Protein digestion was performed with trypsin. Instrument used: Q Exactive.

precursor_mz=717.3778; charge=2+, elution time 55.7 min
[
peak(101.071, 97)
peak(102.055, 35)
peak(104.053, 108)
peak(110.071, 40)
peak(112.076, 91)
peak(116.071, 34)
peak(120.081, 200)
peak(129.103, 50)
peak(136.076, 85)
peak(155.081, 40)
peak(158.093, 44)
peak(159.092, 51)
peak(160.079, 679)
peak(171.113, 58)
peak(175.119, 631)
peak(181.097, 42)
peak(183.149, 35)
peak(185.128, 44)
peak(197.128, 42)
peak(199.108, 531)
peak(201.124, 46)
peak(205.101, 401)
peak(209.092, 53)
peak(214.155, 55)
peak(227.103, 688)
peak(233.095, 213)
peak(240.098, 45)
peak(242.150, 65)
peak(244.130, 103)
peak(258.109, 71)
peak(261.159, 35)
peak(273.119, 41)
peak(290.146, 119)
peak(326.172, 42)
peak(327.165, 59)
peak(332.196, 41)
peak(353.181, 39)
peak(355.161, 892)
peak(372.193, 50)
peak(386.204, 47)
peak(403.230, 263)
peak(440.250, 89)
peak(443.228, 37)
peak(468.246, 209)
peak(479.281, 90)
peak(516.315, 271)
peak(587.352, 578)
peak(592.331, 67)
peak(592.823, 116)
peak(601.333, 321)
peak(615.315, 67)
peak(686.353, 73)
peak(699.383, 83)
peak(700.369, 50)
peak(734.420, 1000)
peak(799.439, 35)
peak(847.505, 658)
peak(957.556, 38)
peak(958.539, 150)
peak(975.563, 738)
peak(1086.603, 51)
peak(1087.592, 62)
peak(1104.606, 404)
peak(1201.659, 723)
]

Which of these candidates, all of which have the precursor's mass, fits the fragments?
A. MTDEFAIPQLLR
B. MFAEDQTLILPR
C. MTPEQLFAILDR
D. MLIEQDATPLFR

C; MTPEQLFAILDR.

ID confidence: 99%
Annotated peaks:
mz,ion
101.07,immonium Q
102.06,immonium E
104.05,immonium M
120.08,immonium F
158.09,y1-17
171.11,internal TP-28
175.12,y1
181.10,internal TP-18
185.13,internal AI
199.11,internal TP
205.10,a2
209.09,internal PE-18
214.16,internal QL-28
227.10,internal PE
233.10,b2
240.10,internal EQ-18
242.15,internal QL
258.11,internal EQ
261.16,internal LF
273.12,y2-17
290.15,y2
332.20,internal LFA
355.16,internal PEQ
386.20,y3-17
403.23,y3
468.25,internal PEQL
479.28,y8-18(2+)
516.32,y4
587.35,y5
592.33,y10-18(2+)
592.82,y10-17(2+)
601.33,y10(2+)
615.32,internal PEQLF
686.35,internal PEQLFA
734.42,y6
847.51,y7
957.56,y8-18
958.54,y8-17
975.56,y8
1086.60,y9-18
1104.61,y9
1201.66,y10